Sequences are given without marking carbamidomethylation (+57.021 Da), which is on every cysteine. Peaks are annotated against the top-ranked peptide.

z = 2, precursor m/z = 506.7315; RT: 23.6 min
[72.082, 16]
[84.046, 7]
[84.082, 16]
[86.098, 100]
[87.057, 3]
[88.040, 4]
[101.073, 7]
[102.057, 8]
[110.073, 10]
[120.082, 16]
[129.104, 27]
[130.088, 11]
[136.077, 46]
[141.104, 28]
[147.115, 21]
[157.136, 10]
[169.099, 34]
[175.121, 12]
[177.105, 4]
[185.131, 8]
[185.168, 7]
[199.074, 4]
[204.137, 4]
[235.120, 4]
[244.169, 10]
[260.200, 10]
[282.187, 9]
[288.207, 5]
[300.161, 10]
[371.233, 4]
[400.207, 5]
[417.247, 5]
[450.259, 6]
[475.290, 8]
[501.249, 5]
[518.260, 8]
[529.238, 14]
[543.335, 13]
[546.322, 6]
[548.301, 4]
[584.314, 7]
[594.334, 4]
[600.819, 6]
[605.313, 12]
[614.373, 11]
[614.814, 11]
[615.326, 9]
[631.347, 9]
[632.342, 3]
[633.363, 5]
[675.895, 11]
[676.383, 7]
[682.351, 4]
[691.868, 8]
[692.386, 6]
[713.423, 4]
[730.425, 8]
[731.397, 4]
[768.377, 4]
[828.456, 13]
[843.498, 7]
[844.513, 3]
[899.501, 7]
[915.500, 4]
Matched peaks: 175.121 = y1; 288.207 = y2; 417.247 = y3; 548.301 = y4; 605.313 = y5; 768.377 = y6; 102.057 = a1; 84.046 = immonium E-H2O; 86.098 = immonium L/I; 88.040 = immonium D; 136.077 = immonium Y
Best match: EDYGMELR (medium, 80%)
Neutral mass: 1011.448 Da

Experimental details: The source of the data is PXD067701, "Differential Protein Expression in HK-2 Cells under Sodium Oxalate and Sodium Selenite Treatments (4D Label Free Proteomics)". Sampled organism(s): Homo sapiens. Sample conditions: strain: HK-2; material: cells. Protein cleavage by trypsin. Acquired on Q Exactive with HCD.